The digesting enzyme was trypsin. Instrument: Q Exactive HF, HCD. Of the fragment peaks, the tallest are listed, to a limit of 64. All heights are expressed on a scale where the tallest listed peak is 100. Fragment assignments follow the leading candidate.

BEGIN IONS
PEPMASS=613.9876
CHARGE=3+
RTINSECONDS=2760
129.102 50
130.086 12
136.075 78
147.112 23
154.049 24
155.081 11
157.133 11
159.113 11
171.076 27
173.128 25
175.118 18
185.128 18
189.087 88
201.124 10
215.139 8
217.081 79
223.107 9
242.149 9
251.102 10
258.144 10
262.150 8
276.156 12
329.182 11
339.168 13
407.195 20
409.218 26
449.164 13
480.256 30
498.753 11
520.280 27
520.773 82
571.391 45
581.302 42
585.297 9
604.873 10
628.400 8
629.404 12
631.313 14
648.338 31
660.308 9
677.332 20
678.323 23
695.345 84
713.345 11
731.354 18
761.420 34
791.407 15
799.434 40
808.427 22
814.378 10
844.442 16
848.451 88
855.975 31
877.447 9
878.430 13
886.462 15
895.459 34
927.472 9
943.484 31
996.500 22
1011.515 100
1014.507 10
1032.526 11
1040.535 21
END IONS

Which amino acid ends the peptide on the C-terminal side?
Arginine (R)

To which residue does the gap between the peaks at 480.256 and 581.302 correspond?
The gap amounts to 101.046; the matching residue is threonine (T) at residue mass 101.048.

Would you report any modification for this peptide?
No, there is none to report.

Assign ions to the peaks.
175.118 = y1 +R | 262.150 = y2 +S | 409.218 = y3 +F | 480.256 = y4 +A | 581.302 = y5 +T | 695.345 = y6 +N | 808.427 = y7 +L | 895.459 = y8 +S | 996.500 = y9 +T | 498.753 = y9^2 | 185.128 = b2 +IA | 258.144 = b5^2 +SKD | 731.354 = b7 +ES | 844.442 = b8 +L | 1032.526 = b10 +TS | 677.332 = y6-18 | 678.323 = y6-17 | 339.168 = y6-18^2 | 791.407 = y7-17 | 877.447 = y8-18 | 878.430 = y8-17 | 713.345 = b7-18 | 927.472 = b9-18 | 1014.507 = b10-18 | 157.133 = a2 | 329.182 = internal-LNT

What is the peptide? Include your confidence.
IASKDESLTSLNTAFSR (0.99)

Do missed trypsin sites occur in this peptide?
Yes, 1: after K4.

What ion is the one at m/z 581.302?
m/z 581.302 is due to y5, that is, the last 5 residues (TAFSR), charge 1+.

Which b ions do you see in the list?
b2, b5, b7, b8 and b10.

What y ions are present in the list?
y1, y2, y3, y4, y5, y6, y7, y8 and y9.